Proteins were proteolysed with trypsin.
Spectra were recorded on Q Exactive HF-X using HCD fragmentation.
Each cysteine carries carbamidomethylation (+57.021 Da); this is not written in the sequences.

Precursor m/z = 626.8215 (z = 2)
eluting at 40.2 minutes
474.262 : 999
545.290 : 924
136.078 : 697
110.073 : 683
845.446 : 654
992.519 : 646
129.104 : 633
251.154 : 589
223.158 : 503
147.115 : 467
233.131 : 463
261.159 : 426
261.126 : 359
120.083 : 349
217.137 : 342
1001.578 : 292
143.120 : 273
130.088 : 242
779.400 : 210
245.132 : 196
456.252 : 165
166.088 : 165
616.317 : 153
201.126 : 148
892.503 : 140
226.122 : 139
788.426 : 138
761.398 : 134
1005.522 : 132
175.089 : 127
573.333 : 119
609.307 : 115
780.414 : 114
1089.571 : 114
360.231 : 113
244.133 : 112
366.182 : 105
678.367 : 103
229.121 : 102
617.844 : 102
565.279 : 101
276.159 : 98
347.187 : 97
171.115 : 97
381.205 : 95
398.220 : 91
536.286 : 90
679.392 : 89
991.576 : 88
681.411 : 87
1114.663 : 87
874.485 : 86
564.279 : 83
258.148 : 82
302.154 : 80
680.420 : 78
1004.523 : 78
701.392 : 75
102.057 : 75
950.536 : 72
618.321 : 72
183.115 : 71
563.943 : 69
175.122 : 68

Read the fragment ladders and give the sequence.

The precursor is at m/z 626.8215, its charge is 2+, and its neutral mass is 1251.628 Da.

For the y series, read from the C-terminus and start from water plus a proton (19.018):
y1 147.115: +128.097 = K
y2 276.159: +129.044 = E
y4 474.262: +198.103 = a gap (could be P + T, in either order)
y5 573.333: +99.071 = V
y6 701.392: +128.059 = Q
y7 788.426: +87.034 = S
y8 845.446: +57.020 = G
y9 992.519: +147.073 = F
y10 1089.571: +97.052 = P
Last y -> MH+ (whole peptide): 163.06 = Y

Combined: YPFGSQV<gap 198.103>EK. These steps give only the mass of each gap.

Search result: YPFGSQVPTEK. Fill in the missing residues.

198.103 = PT (calculated 198.100)
Whole peptide: calculated 1251.614 Da, measured 1251.628.

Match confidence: secure
Explained peaks: 102.057 is Imm-E, 120.083 is Imm-F, 129.104 is y1-H2O, 130.088 is y1-NH3, 136.078 is Imm-Y, 147.115 is y1, 217.137 is internal-PF-CO, 233.131 is a2, 245.132 is internal-PF, 258.148 is y2-H2O, 261.126 is b2, 276.159 is y2, 302.154 is internal-PFG, 456.252 is y4-H2O, 474.262 is y4, 536.286 is y10-H2O 2+, 545.290 is y10 2+, 573.333 is y5, 616.317 is internal-PFGSQV, 701.392 is y6, 788.426 is y7, 845.446 is y8, 992.519 is y9, 1089.571 is y10
Likely interfering peptide: HLNAEITLVNK (2+, m/z 626.36): 251.154 is b2, 261.159 is y2, 360.231 is y3, 565.279 is b5, 678.367 is b6, 892.503 is b8, 991.576 is b9, 1001.578 is y9, 1114.663 is y10